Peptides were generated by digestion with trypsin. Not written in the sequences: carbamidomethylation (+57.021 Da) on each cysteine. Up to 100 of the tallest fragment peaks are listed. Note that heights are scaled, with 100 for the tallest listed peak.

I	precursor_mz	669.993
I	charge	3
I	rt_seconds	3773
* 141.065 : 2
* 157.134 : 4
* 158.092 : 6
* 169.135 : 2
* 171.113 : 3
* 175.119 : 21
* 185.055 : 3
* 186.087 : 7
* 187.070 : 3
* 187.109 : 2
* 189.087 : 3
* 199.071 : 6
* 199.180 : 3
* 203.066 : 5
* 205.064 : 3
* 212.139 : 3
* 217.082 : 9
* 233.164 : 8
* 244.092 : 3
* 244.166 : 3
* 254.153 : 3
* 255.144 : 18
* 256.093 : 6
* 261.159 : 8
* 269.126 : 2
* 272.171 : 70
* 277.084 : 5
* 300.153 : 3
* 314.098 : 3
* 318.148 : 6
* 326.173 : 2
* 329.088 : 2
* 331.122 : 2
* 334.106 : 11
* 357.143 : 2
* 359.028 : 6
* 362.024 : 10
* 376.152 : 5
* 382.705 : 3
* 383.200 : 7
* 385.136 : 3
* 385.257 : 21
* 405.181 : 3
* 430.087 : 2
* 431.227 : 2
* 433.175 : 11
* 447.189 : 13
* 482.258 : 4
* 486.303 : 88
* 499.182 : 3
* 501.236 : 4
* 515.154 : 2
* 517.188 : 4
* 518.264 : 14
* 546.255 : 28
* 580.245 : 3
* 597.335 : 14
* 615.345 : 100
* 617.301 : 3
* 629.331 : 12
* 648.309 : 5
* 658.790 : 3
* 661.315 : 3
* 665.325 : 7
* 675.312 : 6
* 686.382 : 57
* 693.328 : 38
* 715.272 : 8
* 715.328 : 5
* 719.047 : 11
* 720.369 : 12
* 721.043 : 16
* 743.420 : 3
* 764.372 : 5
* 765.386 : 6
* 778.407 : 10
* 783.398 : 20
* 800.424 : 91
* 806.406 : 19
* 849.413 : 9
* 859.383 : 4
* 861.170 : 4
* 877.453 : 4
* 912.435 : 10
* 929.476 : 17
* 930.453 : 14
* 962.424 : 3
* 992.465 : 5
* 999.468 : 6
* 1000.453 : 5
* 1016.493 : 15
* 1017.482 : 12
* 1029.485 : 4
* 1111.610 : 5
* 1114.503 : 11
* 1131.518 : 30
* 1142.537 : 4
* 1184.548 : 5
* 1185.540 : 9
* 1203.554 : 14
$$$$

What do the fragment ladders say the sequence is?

The precursor ion at m/z 669.993 carries charge 3+, so its neutral mass is 2006.957 Da.

The y-ion series, read from the C-terminus, with a start of 19.018 (water plus a proton):
y1 175.119: +156.101 = R
y2 272.171: +97.052 = P
y3 385.257: +113.086 = L/I
y4 486.303: +101.046 = T
y5 615.345: +129.042 = E
y6 686.382: +71.037 = A
y7 800.424: +114.042 = N
y8 929.476: +129.052 = E
y9 1016.493: +87.017 = S
y10 1131.518: +115.025 = D
Taking the last y ion from MH+ leaves 876.45 = residues left unassigned

b series, read from the N-terminus, beginning at a proton (1.007):
b2 171.113: +170.106 = possibly A + V, or G + L/I
b3 318.148: +147.035 = M(+15.99)
b4 447.189: +129.041 = E
b5 546.255: +99.066 = V
b6 693.328: +147.073 = F
b7 806.406: +113.078 = L/I
b8 877.453: +71.047 = A
b9 992.465: +115.012 = D

What the steps support is (170.106 Da)M(+15.99)EVFLADSENAETLPR; they leave the rest open. I and L are not distinguished.

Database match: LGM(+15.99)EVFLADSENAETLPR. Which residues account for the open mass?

LG accounts for the 170.106 gap (calc. 170.106).
Calculated mass 2006.962 Da; observed 2006.957 Da.

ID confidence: 0.99
Fragment ions: 158.092 is y1-NH3, 171.113 is b2, 175.119 is y1, 185.055 is internal DS-H2O, 186.087 is internal NA, 187.070 is internal AD, 189.087 is internal SE-CO, 199.071 is internal SE-H2O, 203.066 is internal DS, 205.064 is internal GM(+15.99), 217.082 is internal SE, 233.164 is internal FL-CO, 244.092 is internal EN, 255.144 is y2-NH3, 261.159 is internal FL, 272.171 is y2, 277.084 is internal M(+15.99)E, 300.153 is internal LAD, 318.148 is b3, 331.122 is internal SEN, 334.106 is internal GM(+15.99)E, 376.152 is internal M(+15.99)EV, 385.257 is y3, 433.175 is internal GM(+15.99)EV, 447.189 is b4, 482.258 is b5-CH4SO, 486.303 is y4, 518.264 is a5, 546.255 is b5, 597.335 is y5-H2O, 615.345 is y5, 629.331 is b6-CH4SO, 675.312 is b6-H2O, 686.382 is y6, 693.328 is b6, 783.398 is y7-NH3, 800.424 is y7, 806.406 is b7, 877.453 is b8, 912.435 is y8-NH3, 929.476 is y8, 992.465 is b9, 999.468 is y9-NH3, 1016.493 is y9, 1114.503 is y10-NH3, 1131.518 is y10, 1184.548 is y11-H2O, 1185.540 is y11-NH3